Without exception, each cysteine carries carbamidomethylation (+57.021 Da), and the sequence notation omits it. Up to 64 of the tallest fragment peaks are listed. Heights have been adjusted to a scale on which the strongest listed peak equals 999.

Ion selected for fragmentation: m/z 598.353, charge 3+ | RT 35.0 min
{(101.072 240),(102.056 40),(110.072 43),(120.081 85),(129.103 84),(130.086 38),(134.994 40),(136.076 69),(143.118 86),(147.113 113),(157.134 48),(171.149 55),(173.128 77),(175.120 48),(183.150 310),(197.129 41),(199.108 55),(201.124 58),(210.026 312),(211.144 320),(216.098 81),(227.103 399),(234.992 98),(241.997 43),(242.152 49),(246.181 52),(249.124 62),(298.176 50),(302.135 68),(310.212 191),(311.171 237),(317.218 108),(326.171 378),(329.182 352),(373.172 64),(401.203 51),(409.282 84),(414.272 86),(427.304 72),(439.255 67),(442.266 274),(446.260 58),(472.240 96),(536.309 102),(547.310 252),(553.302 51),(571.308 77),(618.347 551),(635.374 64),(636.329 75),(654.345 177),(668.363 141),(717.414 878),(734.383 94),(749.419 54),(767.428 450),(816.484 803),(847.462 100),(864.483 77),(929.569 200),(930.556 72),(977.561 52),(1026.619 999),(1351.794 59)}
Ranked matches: {"ISQIPEVPLVVATEAVK": "99%"}
Monoisotopic mass: 1792.0346 Da | Intensity explained: 83%
Assignments: y10 1026.619 | y7 717.414 | y8 816.484 | y6 618.347 | b7 767.428 | int. PE 227.103 | int. PEV 326.171 | b3 329.182 | int. IP 211.144 | int. IP-CO 183.150 | b4 442.266 | y5 547.310 | imm(Q) 101.072 | b3-H2O 311.171 | y9 929.569 | int. VPL 310.212 | b6 668.363 | y1 147.113 | y3 317.218 | int. PEVPL 536.309 | b8-NH3 847.462 | a4 414.272 | y1-H2O 129.103 | int. VPLV 409.282 | int. SQ 216.098 | b8 864.483 | a2 173.128 | int. ATE 302.135 | int. IPEV 439.255 | int. ATEA 373.172 | int. PEVPLV 635.374 | y13 1351.794 | y4 446.260 | b2 201.124 | int. PE-CO 199.108 | b7-H2O 749.419 | y2 246.181 | b9 977.561 | int. VATE 401.203 | int. QI 242.152 | int. VP 197.129 | imm(E) 102.056 | y1-NH3 130.086

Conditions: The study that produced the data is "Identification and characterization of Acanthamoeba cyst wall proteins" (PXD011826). Taxonomy: Acanthamoeba castellanii str. Neff. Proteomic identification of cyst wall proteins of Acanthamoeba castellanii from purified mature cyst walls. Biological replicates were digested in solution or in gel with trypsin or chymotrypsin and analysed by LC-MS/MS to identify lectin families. Proteins were cut into peptides with trypsin.